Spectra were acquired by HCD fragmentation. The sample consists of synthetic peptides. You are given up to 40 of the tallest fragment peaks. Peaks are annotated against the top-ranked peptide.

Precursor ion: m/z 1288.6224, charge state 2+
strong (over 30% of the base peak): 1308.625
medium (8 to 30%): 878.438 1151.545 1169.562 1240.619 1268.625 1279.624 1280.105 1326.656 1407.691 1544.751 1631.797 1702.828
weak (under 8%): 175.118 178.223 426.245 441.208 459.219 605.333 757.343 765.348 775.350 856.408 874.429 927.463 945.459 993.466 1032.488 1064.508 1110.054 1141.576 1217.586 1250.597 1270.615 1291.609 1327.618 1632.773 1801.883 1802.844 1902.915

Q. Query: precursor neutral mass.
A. 2575.230 Da, the result of (m/z minus 1.00728) times 2.

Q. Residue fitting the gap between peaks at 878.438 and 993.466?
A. The match is aspartate (D): gap 115.028, residue mass 115.027.

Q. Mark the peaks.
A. y1 +R (175.118), y5 (605.333), y6 +C(+57.02) (765.348), y7 +L (878.438), y8 +D (993.466), y9 +A (1064.508), y11 +PF (1308.625), y12 +V (1407.691), y13 +H (1544.751), y14 +S (1631.797), y15 +A (1702.828), y16 +V (1801.883), y17 +T (1902.915), y20^2 +TSQ (1110.054), y22^2 +SQ (1217.586), b5 (459.219), b8 +SQT (775.350), b9 +V (874.429), b10 +A (945.459), b11 +S (1032.488), b12 +H (1169.562), b13 +V (1268.625), y11-NH3 (1291.609), b5-H2O (441.208), b8-H2O (757.343), b9-H2O (856.408), b10-H2O (927.463), b12-H2O (1151.545), b13-H2O (1250.597), a13 (1240.619), prec-H2O^2 (1279.624), prec-NH3^2 (1280.105)

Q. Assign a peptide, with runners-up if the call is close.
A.
  AASQTSQTVASHVPFADLC(+57.02)STLER - 0.99

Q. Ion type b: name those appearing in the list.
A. b5, b8, b9, b10, b11, b12 and b13.

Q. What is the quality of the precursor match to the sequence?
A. The mass error is -1.3 ppm, as the calculated m/z is 1288.6241.

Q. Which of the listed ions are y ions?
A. y1, y5, y6, y7, y8, y9, y11, y12, y13, y14, y15, y16, y17, y20 and y22.

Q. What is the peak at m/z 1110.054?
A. What appears at m/z 1110.054 is y20^2, namely the last 20 residues (TSQTVASHVPFADLCSTLER), charge 2+.